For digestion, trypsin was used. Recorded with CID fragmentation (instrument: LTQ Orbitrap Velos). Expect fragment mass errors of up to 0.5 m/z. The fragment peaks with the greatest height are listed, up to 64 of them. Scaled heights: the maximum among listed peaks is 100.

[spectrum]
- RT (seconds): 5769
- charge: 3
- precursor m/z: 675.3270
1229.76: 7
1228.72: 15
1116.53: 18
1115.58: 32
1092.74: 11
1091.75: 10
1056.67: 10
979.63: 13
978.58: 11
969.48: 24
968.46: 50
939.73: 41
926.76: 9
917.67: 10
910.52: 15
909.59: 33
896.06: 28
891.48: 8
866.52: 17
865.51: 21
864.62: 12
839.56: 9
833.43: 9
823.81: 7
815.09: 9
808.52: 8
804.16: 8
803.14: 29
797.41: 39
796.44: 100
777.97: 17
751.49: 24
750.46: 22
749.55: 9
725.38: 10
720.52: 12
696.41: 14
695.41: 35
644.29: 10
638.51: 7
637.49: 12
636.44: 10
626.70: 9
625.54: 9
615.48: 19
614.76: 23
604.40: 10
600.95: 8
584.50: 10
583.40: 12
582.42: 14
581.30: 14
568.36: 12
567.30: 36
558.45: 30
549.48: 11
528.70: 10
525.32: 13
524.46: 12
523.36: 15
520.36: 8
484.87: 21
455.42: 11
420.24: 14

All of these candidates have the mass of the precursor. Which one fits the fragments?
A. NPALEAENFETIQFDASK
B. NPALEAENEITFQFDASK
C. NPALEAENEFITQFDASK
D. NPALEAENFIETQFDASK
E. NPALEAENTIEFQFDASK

Choice C (NPALEAENEFITQFDASK). For the b and y ions, the match counts are 12 for A, 11 for B, 16 for C, 10 for D and 8 for E.

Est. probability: 0.99
Fragment matches: 420.24: y4, 455.42: y8(2+), 484.87: b9(2+), 525.32: b5, 558.45: b10(2+), 567.30: y5, 568.36: y5 isotope, 614.76: b11(2+), 695.41: y6, 696.41: y6 isotope, 720.52: b13-18(2+), 725.38: b7, 750.46: y13(2+), 796.44: y7, 797.41: y7 isotope, 803.14: b14(2+), 815.09: y14(2+), 839.56: b8, 891.48: y8-18, 896.06: b16(2+), 909.59: y8, 910.52: y8 isotope, 939.73: b17(2+), 968.46: b9, 969.48: b9 isotope, 1056.67: y9, 1115.58: b10, 1116.53: b10 isotope, 1228.72: b11, 1229.76: b11 isotope